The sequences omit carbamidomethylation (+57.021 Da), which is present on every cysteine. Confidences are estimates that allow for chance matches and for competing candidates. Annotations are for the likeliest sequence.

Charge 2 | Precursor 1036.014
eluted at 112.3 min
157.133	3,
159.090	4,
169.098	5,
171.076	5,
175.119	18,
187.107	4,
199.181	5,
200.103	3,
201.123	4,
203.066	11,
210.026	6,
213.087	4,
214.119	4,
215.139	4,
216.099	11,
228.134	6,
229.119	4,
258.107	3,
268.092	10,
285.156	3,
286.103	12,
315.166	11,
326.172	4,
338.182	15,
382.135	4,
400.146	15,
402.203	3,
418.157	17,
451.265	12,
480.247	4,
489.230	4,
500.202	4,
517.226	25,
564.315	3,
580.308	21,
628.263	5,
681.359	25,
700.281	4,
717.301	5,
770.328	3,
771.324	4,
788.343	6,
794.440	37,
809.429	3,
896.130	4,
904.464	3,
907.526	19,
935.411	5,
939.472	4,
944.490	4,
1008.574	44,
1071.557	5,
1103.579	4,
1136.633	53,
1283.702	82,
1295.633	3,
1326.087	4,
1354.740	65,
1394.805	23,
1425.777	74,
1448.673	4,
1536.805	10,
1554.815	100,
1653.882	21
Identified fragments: 175.119: y1 | 201.123: VE-CO internal | 203.066: b2 | 214.119: NV internal | 215.139: TI internal | 216.099: TN internal | 229.119: VE internal | 286.103: b3-H2O | 315.166: TNV internal | 338.182: y2 | 400.146: b4-H2O | 418.157: b4 | 451.265: y3 | 489.230: a5 | 500.202: b5-NH3 | 517.226: b5 | 580.308: y4 | 628.263: b6-H2O | 681.359: y5 | 700.281: b7-NH3 | 717.301: b7 | 770.328: b8-H2O | 771.324: b8-NH3 | 788.343: b8 | 794.440: y6 | 907.526: y7 | 935.411: b9 | 1008.574: y8 | 1136.633: y9 | 1283.702: y10 | 1354.740: y11 | 1425.777: y12 | 1536.805: y13-H2O | 1554.815: y13 | 1653.882: y14
Match: DSTNVEAAFQTILTEIYR
ID confidence: probable
Modified residues: none
Molecular formula: C91H143N23O32
Calculated mass: 2070.0269 Da
Share of listed intensity explained: 84%
Bond coverage: 15 of 17
Taxon: Homo sapiens

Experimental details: Sample origin: Homo sapiens. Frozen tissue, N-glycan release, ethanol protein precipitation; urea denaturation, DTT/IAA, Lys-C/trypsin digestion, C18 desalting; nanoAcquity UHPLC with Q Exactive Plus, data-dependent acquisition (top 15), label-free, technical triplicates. Experimental condition: material: lung tissue; clinical group: adjacent non-malignant lung tissue; method: nanoLC-MS/MS, Q Exactive Plus, data-dependent, label-free. The peptide ions were fragmented by HCD.